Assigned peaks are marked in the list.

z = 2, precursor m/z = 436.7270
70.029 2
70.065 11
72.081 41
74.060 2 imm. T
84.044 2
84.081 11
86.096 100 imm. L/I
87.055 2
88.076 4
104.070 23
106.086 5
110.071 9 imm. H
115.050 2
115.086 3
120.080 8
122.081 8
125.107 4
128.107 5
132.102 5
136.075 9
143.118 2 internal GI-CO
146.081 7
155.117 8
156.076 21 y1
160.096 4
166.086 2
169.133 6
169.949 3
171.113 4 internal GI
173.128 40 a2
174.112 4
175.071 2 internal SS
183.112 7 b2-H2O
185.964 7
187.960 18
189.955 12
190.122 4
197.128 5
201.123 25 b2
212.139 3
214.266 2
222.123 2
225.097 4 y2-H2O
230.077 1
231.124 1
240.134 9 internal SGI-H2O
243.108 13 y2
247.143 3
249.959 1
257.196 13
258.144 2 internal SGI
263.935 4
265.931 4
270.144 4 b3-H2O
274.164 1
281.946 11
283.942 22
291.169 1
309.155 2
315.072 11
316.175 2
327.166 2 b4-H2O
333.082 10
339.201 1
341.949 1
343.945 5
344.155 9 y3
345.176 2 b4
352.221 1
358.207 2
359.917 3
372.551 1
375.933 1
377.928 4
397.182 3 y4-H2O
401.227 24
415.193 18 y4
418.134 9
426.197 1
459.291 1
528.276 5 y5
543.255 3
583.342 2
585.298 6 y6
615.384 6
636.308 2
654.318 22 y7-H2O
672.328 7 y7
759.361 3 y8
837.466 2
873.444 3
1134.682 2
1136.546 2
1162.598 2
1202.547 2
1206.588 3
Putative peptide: LSSGIATSH
Assignment confidence: 99%
Error: -0.6 ppm; Share of listed intensity explained: 44%; Backbone bonds with an ion: 8 of 8; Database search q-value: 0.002; Taxon: Homo sapiens; Residues whose order the peaks leave open: none

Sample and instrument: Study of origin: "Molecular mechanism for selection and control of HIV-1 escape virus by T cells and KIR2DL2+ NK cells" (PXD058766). The study covers Homo sapiens and Human immunodeficiency virus 1. Conditions of this sample: strain: CD4.221-C*12:02; material: B lymphoblastoid cells; treatment: HIV-1 NL4-3 infection; genotype: virus wild type; time: 3 days post infection; extract: HLA class I peptides (W6/32 immunoprecipitation); fraction: even fraction pool. The workflow contained no protease digestion step. Acquired on Q Exactive HF.